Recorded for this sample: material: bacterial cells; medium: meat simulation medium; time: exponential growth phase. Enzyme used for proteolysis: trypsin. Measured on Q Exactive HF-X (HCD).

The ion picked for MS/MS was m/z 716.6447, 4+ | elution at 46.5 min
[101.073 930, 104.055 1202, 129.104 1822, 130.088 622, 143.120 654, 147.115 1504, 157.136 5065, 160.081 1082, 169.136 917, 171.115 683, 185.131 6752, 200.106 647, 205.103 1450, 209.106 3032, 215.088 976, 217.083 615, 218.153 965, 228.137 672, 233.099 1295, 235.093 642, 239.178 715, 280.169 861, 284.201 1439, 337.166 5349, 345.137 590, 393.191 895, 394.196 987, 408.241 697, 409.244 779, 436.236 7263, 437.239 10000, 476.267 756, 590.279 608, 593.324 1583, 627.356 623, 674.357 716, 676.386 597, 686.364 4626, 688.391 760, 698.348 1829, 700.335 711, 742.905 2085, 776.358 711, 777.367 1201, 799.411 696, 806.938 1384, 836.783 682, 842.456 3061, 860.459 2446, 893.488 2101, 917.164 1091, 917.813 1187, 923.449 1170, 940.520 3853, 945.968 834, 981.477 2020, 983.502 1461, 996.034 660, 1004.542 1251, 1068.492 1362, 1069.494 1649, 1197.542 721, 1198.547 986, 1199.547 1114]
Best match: LAVAENEKQPVAQIWGSRPEEIAGAAK with an M+1 precursor, probability 0.55 or LAVAEDEKQPVAQIWGSRPEEIAGAAK, probability 0.30
Measured neutral mass: 2862.550 Da (M+1 peak)
Fragment matches under the best match:
mz,ion
185.131,b2
157.136,a2
686.364,y13++
940.520,y18++
842.456,y16++
860.459,y24+++
893.488,y25+++
742.905,y14++
129.104,y1-H2O
593.324,y12++
147.115,y1
284.201,b3
806.938,y15++
1004.542,y19++
917.164,y26+++
218.153,y2
101.073,immonium Q
836.783,y23+++
996.034,y19-NH3++
200.106,int. AGA
627.356,y18+++
130.088,y1-NH3